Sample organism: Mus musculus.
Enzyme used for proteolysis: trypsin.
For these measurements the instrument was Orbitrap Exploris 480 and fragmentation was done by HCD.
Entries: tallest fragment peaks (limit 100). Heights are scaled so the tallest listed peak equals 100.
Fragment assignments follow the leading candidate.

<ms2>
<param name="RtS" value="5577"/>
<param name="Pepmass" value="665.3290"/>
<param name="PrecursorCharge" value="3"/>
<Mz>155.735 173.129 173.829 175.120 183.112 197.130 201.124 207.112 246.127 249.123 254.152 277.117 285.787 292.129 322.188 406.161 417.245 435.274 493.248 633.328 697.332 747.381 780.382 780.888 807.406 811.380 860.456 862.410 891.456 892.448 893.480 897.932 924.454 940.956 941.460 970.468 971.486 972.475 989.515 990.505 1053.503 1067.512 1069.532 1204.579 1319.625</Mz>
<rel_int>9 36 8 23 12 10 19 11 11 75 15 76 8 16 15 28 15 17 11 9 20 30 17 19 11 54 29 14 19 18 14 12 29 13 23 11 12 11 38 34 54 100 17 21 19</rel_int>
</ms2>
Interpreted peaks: a2 at 173.13 | y1 at 175.12 | b2-H2O at 183.11 | b2 at 201.12 | b3-H2O at 254.15 | internal-AYG at 292.13 | y3 at 417.25 | y13^2 at 780.38 | y13^2 13C at 780.89 | y6 at 807.41 | y16^2 at 940.96 | y16^2 13C at 941.46 | y7 at 970.47 | y8 at 1067.51 | y9 at 1204.58
Peptide call: ISAYGALNHPYFQDLER, secure
PTMs: none; Explained intensity: 33%; Backbone bonds with an ion: 9 of 16; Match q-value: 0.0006; Source protein: Cyclin-dependent kinase 6 (Cdk6, Q64261); Protein positions: 289-305; Neutral mass: 1992.965 Da
Likely interfering peptide: FEELNM[+15.9949]DLFR, charge 2, m/z 665.31; its peaks: b2 at 277.12 | y2 at 322.19 | b3 at 406.16 | y3 at 435.27 | y5 at 697.33 | y6 at 811.38 | y8 at 1053.50